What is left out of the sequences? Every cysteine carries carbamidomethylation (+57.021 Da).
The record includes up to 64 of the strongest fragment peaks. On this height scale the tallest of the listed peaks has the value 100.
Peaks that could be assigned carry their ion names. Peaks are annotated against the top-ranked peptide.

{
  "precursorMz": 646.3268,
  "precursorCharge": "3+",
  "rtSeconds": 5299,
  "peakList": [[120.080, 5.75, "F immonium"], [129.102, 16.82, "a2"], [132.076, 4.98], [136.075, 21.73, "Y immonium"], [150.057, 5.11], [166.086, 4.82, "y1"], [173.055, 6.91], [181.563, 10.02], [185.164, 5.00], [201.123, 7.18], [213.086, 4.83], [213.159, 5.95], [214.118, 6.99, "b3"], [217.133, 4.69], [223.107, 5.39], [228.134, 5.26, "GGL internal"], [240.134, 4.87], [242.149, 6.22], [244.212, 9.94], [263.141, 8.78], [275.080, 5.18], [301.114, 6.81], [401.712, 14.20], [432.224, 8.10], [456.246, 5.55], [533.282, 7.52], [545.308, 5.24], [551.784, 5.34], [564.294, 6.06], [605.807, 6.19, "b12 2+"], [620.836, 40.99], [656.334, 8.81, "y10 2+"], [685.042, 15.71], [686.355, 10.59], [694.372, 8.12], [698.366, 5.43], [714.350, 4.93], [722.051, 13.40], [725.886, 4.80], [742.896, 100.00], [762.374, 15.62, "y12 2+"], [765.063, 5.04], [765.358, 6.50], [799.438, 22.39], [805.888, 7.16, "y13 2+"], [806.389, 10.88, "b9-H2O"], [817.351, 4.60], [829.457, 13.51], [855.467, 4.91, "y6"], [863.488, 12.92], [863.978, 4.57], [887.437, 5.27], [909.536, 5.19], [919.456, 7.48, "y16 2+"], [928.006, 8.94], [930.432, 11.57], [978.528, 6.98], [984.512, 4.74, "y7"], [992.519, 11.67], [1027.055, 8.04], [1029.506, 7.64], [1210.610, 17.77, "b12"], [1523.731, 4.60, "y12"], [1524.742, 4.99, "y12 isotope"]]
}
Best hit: VGGLSPDTPEEKIREYF
Assignment confidence: 0.99
Competing matches: none
Modified residues: none
Chemical formula: C87H133N21O29
Calculated monoisotopic mass: 1935.9578 Da
Precursor error: +0.4 ppm
Share of listed intensity explained: 24%
Cleavages seen: 9 of 16
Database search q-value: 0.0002
Taxon: Homo sapiens

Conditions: The sample derives from Homo sapiens. Proteins were cut into peptides with chymotrypsin. Spectra from Orbitrap Eclipse, fragmentation method HCD.